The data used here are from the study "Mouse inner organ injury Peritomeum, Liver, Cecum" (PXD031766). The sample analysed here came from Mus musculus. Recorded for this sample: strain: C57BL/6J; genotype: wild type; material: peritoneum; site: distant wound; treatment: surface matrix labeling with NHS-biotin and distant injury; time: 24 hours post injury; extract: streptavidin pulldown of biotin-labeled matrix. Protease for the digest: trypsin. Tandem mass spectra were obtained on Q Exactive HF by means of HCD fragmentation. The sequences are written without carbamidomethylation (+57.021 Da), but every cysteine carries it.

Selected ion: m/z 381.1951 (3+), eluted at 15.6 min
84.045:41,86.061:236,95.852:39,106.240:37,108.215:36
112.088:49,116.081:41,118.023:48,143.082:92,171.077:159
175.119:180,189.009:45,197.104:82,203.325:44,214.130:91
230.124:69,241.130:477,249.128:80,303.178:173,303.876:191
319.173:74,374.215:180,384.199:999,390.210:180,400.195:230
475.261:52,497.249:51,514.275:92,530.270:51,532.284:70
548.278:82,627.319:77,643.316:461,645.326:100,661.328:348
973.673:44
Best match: GRP[+15.9949]GP[+15.9949]P[+15.9949]GTAGAR (75%)
Fragment assignments: 112.088 = R-NH3 immonium, 143.082 = internal P[+15.9949]G-CO, 171.077 = internal P[+15.9949]G, 175.119 = y1, 197.104 = b2-NH3, 214.130 = b2, 249.128 = b5++, 303.178 = y3, 374.215 = y4, 384.199 = b4, 475.261 = y5, 497.249 = b5, 514.275 = y6-H2O, 532.284 = y6, 627.319 = y7-H2O, 645.326 = y7